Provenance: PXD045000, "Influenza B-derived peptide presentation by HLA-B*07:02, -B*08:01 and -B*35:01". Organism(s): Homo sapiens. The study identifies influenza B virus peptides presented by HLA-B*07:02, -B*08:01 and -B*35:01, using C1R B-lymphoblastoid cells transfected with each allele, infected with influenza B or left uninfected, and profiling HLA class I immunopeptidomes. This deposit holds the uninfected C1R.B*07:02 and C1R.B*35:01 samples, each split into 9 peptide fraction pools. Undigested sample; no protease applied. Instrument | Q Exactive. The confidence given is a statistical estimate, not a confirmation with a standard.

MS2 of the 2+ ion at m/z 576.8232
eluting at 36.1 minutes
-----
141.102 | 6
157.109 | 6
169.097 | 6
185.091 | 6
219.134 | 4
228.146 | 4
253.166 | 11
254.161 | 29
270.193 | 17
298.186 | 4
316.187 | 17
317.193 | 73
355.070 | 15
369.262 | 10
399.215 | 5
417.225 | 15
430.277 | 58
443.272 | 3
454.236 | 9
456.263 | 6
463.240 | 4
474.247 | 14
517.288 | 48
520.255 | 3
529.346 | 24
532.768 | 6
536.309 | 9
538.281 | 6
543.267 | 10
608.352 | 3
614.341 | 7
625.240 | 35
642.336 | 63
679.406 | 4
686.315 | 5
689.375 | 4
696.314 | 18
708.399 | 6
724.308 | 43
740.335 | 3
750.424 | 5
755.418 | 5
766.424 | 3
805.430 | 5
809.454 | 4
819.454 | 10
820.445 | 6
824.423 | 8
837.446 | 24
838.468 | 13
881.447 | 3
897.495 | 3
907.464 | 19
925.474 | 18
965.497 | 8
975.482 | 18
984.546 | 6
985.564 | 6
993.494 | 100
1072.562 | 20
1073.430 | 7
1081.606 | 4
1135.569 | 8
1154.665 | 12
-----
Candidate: APSGRAPLSPSL
Estimated probability: 90%
Theoretical neutral mass: 1151.6299 Da | Precursor error: +1.7 ppm | Bond coverage: 5 of 11 | From protein: F-box only protein 42 (FBXO42, Q6P3S6) | Organism: Homo sapiens | Measured neutral mass: 1151.632 Da
Annotation: 141.102 is a2, 169.097 is b2, 219.134 is y2, 316.187 is y3, 750.424 is b8, 819.454 is b9-H2O, 984.546 is y10, 1081.606 is y11